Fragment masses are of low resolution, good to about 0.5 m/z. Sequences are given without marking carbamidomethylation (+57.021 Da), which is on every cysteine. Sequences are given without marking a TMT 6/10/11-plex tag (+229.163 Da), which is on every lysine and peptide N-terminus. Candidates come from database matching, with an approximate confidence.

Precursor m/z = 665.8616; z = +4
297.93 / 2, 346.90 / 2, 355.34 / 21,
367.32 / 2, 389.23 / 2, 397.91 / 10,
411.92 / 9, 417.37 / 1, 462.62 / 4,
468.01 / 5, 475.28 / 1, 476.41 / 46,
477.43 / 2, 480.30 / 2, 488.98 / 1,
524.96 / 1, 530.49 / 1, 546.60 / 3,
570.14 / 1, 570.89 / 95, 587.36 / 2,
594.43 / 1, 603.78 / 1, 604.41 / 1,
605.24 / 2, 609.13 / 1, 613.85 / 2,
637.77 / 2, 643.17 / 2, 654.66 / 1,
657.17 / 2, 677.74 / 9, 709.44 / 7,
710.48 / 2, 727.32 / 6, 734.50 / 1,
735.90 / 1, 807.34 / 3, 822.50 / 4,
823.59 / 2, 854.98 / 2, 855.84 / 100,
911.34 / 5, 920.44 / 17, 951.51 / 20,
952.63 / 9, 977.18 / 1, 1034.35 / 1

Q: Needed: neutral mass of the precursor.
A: Subtract 1.00728 from the m/z and multiply the result by 4: 2659.417 Da.

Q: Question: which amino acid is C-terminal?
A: It is arginine (R).

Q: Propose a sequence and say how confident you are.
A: {"HLNDIEPCVFDKFGLLER": "99%"}

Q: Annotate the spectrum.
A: 355.34 b4 2+, 411.92 b5 2+, 476.41 b6 2+, 546.60 y7 2+, 570.89 y12 3+, 587.36 y5, 677.74 y9 2+, 709.44 b4, 710.48 b4 isotope, 822.50 b5, 823.59 b5 isotope, 855.84 y12 2+, 920.44 y13 2+, 951.51 b6, 952.63 b6 isotope